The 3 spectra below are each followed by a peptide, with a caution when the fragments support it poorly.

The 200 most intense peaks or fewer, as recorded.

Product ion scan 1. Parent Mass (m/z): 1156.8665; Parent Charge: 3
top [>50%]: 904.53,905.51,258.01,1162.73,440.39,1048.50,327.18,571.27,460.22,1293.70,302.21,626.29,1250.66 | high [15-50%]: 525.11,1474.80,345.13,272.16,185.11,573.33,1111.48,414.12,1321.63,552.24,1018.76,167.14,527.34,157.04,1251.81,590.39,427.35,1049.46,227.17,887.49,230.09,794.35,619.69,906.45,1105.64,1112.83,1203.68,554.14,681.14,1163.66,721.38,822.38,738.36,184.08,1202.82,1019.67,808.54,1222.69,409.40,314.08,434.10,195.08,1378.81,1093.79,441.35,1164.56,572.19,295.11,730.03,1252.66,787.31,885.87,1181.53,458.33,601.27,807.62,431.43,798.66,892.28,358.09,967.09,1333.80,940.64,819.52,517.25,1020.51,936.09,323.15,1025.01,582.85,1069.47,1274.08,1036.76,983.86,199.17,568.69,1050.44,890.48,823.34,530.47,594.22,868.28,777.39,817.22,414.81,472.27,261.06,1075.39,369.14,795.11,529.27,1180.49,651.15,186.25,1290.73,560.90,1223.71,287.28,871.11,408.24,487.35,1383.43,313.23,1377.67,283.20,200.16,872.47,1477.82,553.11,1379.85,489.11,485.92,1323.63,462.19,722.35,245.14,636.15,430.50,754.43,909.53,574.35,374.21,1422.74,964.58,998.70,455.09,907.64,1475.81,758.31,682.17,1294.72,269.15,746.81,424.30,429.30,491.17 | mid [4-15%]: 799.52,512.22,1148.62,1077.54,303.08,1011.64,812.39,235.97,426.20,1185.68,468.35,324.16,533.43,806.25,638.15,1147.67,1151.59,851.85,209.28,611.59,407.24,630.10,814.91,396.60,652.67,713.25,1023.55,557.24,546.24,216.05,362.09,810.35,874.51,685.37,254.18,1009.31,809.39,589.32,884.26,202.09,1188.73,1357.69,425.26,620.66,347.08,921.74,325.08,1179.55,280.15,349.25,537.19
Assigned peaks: 216.05 b3, 254.18 y2-H2O, 269.15 b4-H2O, 272.16 y2, 460.22 y4, 573.33 y5, 574.35 y5 isotope, 589.32 b6-NH3, 590.39 b11++, 721.38 b7, 722.35 b7 isotope, 822.38 b8, 904.53 y8, 967.09 y18++, 1018.76 y9, 1019.67 y9 isotope, 1048.50 b10, 1049.46 b10 isotope, 1105.64 y10, 1162.73 y11, 1163.66 y11 isotope, 1179.55 b11, 1250.66 b12, 1251.81 b12 isotope, 1321.63 b13
Suggested sequence: ASGAYRDTPEMAAQSPC[Carbamidomethyl]SIPSQ[Deamidated]GSNPSFLSTPR (0.50); or ASGAYRDTPEMAAQSPC[Carbamidomethyl]SIPSQGSNPSFLSTPR via the M+1 peak (0.25); or ASGAYRDTPEMAAQ[Deamidated]SPC[Carbamidomethyl]SIPSQGSNPSFLSTPR (0.10); or ASGAYRDTPEMAAQSPC[Carbamidomethyl]SIPSQGSN[Deamidated]PSFLSTPR (0.10)

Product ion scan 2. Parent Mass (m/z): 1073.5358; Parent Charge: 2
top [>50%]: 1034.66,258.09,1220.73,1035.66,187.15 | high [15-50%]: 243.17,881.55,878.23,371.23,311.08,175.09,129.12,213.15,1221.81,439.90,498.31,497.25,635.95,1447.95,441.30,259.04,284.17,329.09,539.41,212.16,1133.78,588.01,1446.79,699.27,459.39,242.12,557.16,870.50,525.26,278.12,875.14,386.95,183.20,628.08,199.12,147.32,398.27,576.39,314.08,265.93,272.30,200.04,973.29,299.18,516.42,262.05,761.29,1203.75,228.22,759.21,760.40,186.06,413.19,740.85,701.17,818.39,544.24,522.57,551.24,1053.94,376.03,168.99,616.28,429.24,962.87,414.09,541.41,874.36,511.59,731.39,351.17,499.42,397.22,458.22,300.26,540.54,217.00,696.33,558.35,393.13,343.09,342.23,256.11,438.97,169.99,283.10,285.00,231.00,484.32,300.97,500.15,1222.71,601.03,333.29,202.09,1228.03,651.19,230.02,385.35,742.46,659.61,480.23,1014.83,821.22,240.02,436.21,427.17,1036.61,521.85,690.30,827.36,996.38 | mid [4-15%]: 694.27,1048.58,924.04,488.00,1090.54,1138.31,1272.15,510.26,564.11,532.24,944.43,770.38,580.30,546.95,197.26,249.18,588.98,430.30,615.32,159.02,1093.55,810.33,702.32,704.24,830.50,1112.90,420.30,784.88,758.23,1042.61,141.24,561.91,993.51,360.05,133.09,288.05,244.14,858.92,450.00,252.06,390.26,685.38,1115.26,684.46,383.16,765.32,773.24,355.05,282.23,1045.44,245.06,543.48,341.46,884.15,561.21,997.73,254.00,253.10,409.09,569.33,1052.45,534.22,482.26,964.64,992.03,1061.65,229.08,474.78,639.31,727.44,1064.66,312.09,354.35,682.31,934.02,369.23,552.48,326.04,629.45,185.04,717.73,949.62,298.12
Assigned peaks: 129.12 b2, 175.09 y1, 258.09 b3, 371.23 b4, 482.26 b5-H2O, 576.39 y5, 682.31 b7-NH3, 1034.66 y9, 1035.66 y9 isotope, 1093.55 b10-H2O, 1220.73 y10, 1221.81 y10 isotope, 1446.79 y12, 1447.95 y12 isotope
Suggested sequence: AGELEQAPEWPFTLSISNR via the M+1 peak (0.99)
Order taken from the database: A1-G2, E5-A7, P8-E9, P11-L14, S15-N18

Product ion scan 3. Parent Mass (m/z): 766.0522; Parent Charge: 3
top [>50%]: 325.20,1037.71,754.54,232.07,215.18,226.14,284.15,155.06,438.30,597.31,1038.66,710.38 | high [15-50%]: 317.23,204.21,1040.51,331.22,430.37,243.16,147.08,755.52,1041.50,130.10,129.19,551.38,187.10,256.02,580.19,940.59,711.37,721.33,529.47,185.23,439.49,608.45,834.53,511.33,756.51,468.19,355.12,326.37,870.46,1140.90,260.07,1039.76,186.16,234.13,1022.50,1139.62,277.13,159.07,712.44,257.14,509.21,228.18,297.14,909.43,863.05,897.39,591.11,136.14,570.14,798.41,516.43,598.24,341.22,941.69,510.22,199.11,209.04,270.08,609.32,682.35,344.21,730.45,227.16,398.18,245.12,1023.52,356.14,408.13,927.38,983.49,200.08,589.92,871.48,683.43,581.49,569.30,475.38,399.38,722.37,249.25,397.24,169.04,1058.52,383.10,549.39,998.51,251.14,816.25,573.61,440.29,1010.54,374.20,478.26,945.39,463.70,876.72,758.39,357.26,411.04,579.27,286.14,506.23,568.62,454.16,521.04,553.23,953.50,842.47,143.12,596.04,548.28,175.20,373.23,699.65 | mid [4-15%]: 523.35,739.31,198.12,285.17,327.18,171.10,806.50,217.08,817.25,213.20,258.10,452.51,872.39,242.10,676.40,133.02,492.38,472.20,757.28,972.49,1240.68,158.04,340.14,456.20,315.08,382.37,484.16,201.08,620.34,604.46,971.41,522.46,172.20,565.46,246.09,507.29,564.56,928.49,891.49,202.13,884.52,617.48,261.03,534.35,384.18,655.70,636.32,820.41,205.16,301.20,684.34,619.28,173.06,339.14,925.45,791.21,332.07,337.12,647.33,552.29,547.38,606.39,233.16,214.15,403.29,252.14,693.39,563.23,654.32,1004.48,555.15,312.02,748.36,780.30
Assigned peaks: 129.19 y1-H2O, 147.08 y1, 204.21 y2, 215.18 a2, 243.16 b2, 317.23 y3, 430.37 y4, 529.47 y5, 579.27 b10++ or b5-H2O, 597.31 b5, 598.24 b5 isotope, 710.38 b6, 711.37 b6 isotope, 754.54 y7, 755.52 y7 isotope, 870.46 b7, 871.48 b7 isotope, 940.59 y9, 941.69 y9 isotope, 953.50 b8-H2O, 971.41 b8, 998.51 y18++, 1037.71 y10, 1038.66 y10 isotope, 1040.51 b9-H2O, 1041.50 b9-H2O isotope, 1058.52 b9
Suggested sequence: IEGC[Carbamidomethyl]HIC[Carbamidomethyl]TSVTPGEPQVLLGK via the M+1 peak (0.85); or anything else (0.15)
Order taken from the database: I1-E2, C4-H5, V10-T11, G13-E14, P15-Q16

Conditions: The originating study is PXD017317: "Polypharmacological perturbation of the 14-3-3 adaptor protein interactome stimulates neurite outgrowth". The sample material stems from Rattus norvegicus. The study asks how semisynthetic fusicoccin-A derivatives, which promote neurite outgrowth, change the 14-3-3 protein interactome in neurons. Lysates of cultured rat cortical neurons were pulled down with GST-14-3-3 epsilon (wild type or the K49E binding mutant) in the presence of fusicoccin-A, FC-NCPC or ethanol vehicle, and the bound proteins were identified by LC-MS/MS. Proteolysis: trypsin. For these measurements the instrument was Orbitrap Fusion. MS2 resolution: low (0.5 m/z tolerance).